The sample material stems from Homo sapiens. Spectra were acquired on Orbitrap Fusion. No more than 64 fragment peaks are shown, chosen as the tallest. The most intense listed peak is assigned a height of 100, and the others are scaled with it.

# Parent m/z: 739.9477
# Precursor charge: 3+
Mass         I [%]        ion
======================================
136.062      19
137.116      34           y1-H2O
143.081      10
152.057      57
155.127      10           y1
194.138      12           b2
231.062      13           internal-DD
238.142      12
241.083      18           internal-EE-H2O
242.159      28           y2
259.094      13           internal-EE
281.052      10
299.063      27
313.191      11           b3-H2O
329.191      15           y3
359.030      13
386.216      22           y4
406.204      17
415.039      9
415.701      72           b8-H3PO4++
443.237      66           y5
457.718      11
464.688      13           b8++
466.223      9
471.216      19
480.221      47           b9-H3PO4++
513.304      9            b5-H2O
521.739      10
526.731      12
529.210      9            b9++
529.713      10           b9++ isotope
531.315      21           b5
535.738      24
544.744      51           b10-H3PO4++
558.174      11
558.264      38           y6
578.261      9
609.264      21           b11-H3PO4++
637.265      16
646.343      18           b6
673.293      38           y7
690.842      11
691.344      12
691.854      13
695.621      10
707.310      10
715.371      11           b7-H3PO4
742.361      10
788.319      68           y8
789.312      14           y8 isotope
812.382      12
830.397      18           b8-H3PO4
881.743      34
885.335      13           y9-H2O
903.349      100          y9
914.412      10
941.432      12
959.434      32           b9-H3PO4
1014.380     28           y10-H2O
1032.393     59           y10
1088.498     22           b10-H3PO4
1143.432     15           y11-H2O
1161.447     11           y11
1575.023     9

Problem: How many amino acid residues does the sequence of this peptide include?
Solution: It has 20 residues.

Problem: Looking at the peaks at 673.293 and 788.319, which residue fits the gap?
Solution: Peak-to-peak difference 115.026; matches aspartate (D), residue mass 115.027.

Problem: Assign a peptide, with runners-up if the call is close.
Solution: GK(+8.01)HSLDS(+79.97)DEEEDDDDGGSSK(+8.01) 95%

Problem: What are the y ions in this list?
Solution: y1, y2, y3, y4, y5, y6, y7, y8, y9, y10 and y11.

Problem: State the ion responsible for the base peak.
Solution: The peak at m/z 903.349 is y9: the last 9 residues (DDDDGGSSK), charge 1+.

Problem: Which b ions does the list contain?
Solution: b2, b5, b6, b8 and b9.